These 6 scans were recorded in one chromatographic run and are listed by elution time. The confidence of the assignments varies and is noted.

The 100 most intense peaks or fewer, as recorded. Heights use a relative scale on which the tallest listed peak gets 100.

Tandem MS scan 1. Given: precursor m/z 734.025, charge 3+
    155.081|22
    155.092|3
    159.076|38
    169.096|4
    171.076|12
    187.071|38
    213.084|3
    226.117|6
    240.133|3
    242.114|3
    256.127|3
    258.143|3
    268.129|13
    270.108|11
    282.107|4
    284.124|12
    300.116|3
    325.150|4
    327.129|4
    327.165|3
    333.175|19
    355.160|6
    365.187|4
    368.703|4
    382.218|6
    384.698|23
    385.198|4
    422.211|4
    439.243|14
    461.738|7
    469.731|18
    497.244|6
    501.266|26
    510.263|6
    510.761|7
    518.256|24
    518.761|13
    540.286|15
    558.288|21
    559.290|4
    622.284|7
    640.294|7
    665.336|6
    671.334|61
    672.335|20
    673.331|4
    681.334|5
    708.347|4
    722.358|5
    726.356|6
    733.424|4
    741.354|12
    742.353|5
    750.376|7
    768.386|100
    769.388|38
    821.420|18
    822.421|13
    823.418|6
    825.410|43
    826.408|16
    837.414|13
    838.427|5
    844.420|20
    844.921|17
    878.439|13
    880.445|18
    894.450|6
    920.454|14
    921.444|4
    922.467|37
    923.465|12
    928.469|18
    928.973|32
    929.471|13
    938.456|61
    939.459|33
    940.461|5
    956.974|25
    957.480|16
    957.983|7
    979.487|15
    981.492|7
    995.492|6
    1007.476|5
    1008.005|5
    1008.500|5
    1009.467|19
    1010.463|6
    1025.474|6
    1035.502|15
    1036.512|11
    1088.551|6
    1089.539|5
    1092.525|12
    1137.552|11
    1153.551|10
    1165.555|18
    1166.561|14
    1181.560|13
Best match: GETGPAGRPGEVGPP(+15.99)GPP(+15.99)GPAGEK [0.75] / anything else [0.25]
Peak assignments: 333.175: y3, 501.266: y5, 558.288: y6, 671.334: y7, 768.386: y8, 384.698: y8^2, 825.410: y9, 938.456: y10, 469.731: y10^2, 1035.502: y11, 518.256: y11^2, 1092.525: y12, 844.420: y18^2, 928.469: y20^2, 956.974: y21^2, 187.071: b2, 726.356: b8, 1009.467: b11, 1165.555: b13, 258.143: y2-18, 327.165: y7-18^2, 750.376: y8-18, 920.454: y10-18, 270.108: b3-18, 327.129: b4-18, 708.347: b8-18, 355.160: b8-17^2, 159.076: a2, 155.081: internal-GP, 169.096: internal-PA, 171.076: internal-P(+15.99)G, 226.117: internal-GPA, 256.127: internal-TGP, 268.129: internal-GPP(+15.99), 284.124: internal-PGE, 325.150: internal-GPP(+15.99)G, 382.218: internal-PAGR, 385.198: y8^2 M+1, 518.761: y11^2 M+1, 559.290: y6 M+1, 672.335: y7 M+1, 769.388: y8 M+1, 826.408: y9 M+1, 844.921: y18^2 M+1, 928.973: y20^2 M+1, 929.471: y20^2 M+2, 939.459: y10 M+1, 940.461: y10 M+2, 957.480: y21^2 M+1, 957.983: y21^2 M+2, 1010.463: b11 M+1, 1036.512: y11 M+1, 1166.561: b13 M+1

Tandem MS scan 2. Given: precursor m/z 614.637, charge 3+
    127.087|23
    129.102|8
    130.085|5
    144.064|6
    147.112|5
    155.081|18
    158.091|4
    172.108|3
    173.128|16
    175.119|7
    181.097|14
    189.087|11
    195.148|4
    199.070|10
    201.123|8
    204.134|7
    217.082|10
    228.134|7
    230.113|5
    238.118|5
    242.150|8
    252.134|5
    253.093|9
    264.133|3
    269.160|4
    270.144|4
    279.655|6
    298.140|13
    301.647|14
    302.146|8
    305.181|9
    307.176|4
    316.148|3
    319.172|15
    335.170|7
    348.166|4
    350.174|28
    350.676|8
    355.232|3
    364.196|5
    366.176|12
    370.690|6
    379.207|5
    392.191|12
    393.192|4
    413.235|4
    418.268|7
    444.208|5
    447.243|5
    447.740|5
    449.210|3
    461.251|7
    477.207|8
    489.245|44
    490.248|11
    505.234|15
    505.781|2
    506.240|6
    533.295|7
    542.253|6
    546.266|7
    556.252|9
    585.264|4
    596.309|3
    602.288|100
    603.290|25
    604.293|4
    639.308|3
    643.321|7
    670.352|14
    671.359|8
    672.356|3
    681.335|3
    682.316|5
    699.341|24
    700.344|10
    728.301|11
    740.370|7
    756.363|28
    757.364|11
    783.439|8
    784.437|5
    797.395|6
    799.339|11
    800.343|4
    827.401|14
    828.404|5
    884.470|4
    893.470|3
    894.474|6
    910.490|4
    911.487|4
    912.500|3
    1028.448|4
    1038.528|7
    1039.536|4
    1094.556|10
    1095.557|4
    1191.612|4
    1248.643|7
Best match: (+57.02)-GPPGPMGPPGLAGPPGESGR [0.55] / GPPGPM(+57.02)GPPGLAGPPGESGR [0.05] / anything else [0.40]
Localization is not certain.
Peak assignments (first sequence): 175.119: y1, 319.172: y3, 505.234: y5, 602.288: y6, 301.647: y6^2, 699.341: y7, 350.174: y7^2, 756.363: y8, 827.401: y9, 1094.556: y12, 1191.612: y13, 596.309: y13^2, 1248.643: y14, 366.176: b4, 158.091: y1-17, 585.264: y6-17, 681.335: y7-18, 682.316: y7-17, 348.166: b4-18, 242.150: internal-GLA, 252.134: internal-PPG, 302.146: y6^2 M+1, 350.676: y7^2 M+1, 506.240: y5 M+1, 603.290: y6 M+1, 604.293: y6 M+2, 700.344: y7 M+1, 757.364: y8 M+1, 828.404: y9 M+1, 1095.557: y12 M+1

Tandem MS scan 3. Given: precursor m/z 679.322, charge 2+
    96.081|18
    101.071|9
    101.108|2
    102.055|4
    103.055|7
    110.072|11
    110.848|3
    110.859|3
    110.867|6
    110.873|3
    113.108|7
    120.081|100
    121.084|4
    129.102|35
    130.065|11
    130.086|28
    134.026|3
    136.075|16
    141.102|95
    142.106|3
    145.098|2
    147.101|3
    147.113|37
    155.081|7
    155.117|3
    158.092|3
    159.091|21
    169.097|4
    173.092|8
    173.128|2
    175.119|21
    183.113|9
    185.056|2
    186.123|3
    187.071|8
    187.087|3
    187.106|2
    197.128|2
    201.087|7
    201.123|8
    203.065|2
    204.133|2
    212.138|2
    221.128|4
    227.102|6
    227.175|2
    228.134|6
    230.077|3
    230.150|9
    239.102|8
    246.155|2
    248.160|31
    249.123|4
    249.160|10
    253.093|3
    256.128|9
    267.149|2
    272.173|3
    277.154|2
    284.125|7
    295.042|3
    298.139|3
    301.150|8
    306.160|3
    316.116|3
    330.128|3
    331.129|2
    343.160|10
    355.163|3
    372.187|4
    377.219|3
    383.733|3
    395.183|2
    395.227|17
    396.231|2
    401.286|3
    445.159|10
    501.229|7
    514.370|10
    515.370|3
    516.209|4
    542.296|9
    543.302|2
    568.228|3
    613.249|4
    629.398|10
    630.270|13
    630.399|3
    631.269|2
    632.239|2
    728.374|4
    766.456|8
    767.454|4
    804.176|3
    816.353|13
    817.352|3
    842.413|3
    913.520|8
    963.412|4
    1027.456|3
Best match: K(+57.02)DAEEWFFTK [0.65] / (+57.02)-KDAEEWFFTK [0.10] / anything else [0.25]
Localization is not certain.
Peak assignments (first sequence): 147.113: y1, 248.160: y2, 395.227: y3, 542.296: y4, 728.374: y5, 301.150: b2, 372.187: b3, 501.229: b4, 630.270: b5, 816.353: b6, 963.412: b7, 129.102: y1-18, 130.086: y1-17, 230.150: y2-18, 377.219: y3-18, 284.125: b2-17, 355.163: b3-17, 613.249: b5-17, 330.128: internal-AEE, 516.209: internal-AEEW, 101.108: immonium K, 102.055: immonium E, 120.081: immonium F, 159.091: immonium W, 121.084: immonium F M+1, 396.231: y3 M+1, 543.302: y4 M+1, 631.269: b5 M+1, 817.352: b6 M+1

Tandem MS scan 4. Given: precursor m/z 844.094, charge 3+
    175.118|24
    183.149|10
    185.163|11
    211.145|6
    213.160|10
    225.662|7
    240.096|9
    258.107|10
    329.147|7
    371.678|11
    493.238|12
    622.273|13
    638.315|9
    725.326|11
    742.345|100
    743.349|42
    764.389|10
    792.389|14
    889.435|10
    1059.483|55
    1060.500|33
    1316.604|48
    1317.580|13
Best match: IVPLP(+15.99)GPPGAEGLP(+15.99)GSP(+15.99)GFP(+15.99)GPQGDR [0.15] / IVPLPGPP(+15.99)GAEGLP(+15.99)GSP(+15.99)GFP(+15.99)GPQGDR [0.15] / anything else [0.70]
Localization is not certain.
Peak assignments (first sequence): 175.118: y1, 742.345: y7, 371.678: y7^2, 1059.483: y10, 1316.604: y13, 213.160: b2, 725.326: y7-17, 185.163: a2, 183.149: internal-PL-28, 211.145: internal-PL, 240.096: internal-GAE-18, 258.107: internal-GAE, 493.238: internal-P(+15.99)GPPGA, 743.349: y7 M+1

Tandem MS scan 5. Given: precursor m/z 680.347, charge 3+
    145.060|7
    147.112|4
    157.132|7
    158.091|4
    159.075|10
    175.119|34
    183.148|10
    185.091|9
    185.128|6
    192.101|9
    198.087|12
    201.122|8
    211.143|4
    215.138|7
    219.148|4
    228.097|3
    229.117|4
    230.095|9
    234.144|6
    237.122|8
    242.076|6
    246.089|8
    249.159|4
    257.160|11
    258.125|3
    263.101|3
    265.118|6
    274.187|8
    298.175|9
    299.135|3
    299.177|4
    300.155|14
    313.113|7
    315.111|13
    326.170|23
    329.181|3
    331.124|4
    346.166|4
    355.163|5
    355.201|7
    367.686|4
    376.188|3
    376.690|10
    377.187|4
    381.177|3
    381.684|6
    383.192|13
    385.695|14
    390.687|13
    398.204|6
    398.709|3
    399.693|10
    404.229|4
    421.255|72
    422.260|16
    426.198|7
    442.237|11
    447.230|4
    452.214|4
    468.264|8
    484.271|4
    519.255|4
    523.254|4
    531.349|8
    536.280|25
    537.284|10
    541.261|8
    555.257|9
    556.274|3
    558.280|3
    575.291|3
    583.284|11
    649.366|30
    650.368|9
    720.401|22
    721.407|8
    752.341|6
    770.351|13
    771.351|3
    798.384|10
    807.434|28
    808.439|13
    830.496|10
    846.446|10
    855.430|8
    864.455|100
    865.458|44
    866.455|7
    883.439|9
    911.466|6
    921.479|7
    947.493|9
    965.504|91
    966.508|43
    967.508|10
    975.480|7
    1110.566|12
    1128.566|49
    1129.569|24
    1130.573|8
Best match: M(+15.99)KPLD(-18.01)GSALYTGSALDFVR [0.30] / MKP(+15.99)LD(-18.01)GSALYTGSALDFVR [0.05] / anything else [0.65]
Localization is not certain.
Peak assignments (first sequence): 175.119: y1, 274.187: y2, 421.255: y3, 536.280: y4, 649.366: y5, 720.401: y6, 807.434: y7, 864.455: y8, 965.504: y9, 1128.566: y10, 583.284: b5, 798.384: b8, 399.693: b8^2, 911.466: b9, 158.091: y1-17, 257.160: y2-17, 404.229: y3-17, 519.255: y4-17, 846.446: y8-18, 947.493: y9-18, 556.274: y10-17^2, 258.125: b2-18, 468.264: b4-18, 390.687: b8-18^2, 447.230: b9-18^2, 145.060: internal-GS, 157.132: internal-AL-28, 159.075: internal-SA, 183.148: internal-PL-28, 185.128: internal-AL, 201.122: internal-LD-28, 211.143: internal-PL, 229.117: internal-LD, 237.122: internal-YT-28, 242.076: internal-D(-18.01)GS, 263.101: internal-DF, 265.118: internal-YT, 300.155: internal-ALD, 313.113: internal-D(-18.01)GSA, 329.181: internal-GSAL, 355.163: internal-LD(-18.01)GS, 376.188: internal-LDF, 452.214: internal-PLD(-18.01)GS, 523.254: internal-PLD(-18.01)GSA, 422.260: y3 M+1, 537.284: y4 M+1, 650.368: y5 M+1, 721.407: y6 M+1, 808.439: y7 M+1, 865.458: y8 M+1, 866.455: y8 M+2, 966.508: y9 M+1, 967.508: y9 M+2, 1129.569: y10 M+1, 1130.573: y10 M+2

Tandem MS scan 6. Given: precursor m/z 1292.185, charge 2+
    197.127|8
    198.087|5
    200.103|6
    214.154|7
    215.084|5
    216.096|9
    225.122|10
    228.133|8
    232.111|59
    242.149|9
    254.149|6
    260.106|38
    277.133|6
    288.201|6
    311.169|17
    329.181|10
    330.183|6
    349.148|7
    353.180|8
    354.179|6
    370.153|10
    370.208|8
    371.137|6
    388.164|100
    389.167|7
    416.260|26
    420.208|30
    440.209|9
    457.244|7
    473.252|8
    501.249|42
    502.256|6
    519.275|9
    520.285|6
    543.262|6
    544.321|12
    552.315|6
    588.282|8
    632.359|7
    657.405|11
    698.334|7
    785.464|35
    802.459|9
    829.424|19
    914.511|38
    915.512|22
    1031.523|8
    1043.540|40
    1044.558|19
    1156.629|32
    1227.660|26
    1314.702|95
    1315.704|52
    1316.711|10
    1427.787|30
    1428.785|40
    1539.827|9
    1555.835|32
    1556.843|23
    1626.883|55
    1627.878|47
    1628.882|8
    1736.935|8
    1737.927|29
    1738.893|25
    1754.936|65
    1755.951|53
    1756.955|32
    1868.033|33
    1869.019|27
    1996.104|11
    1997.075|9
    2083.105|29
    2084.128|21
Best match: C(+57.02)VQLSQIQAQISALEEQLQQIR [0.99]
Calculated mass: 2582.3486 Da
Explained intensity: 83%
Specificity: one end was not made by the enzyme
Peak assignments: 288.201: y2, 416.260: y3, 544.321: y4, 657.405: y5, 785.464: y6, 914.511: y7, 1043.540: y8, 1156.629: y9, 1227.660: y10, 1314.702: y11, 1427.787: y12, 1555.835: y13, 1626.883: y14, 1754.936: y15, 1868.033: y16, 1996.104: y17, 2083.105: y18, 260.106: b2, 388.164: b3, 501.249: b4, 588.282: b5, 829.424: b7, 1736.935: y15-18, 1737.927: y15-17, 370.153: b3-18, 371.137: b3-17, 698.334: b6-18, 232.111: a2, 473.252: a4, 198.087: internal-SQ-18, 200.103: internal-QA, 214.154: internal-QL-28, 216.096: internal-SQ, 228.133: internal-VQ, 242.149: internal-QL, 311.169: internal-QLS-18, 329.181: internal-QLS, 370.208: internal-QIQ, 457.244: internal-QLSQ, 389.167: b3 M+1, 502.256: b4 M+1, 915.512: y7 M+1, 1315.704: y11 M+1, 1316.711: y11 M+2, 1428.785: y12 M+1, 1556.843: y13 M+1, 1627.878: y14 M+1, 1628.882: y14 M+2, 1755.951: y15 M+1, 1756.955: y15 M+2

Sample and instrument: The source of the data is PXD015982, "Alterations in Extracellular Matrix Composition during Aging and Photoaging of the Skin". organism=Homo sapiens. The study examines how intrinsic aging and photoaging change the proteomic composition of the human dermal extracellular matrix. Skin from six donors in two groups (likely young and aged) was sampled at the hip, the inner arm (sun-protected) and the forearm (sun-exposed). Each sample was split into sequential cellular, soluble ECM and insoluble ECM fractions, which were analysed separately. Sample conditions: material: skin, forearm (sun-exposed). The sample was digested using trypsin. The experiment used LTQ Orbitrap Velos as its mass spectrometer.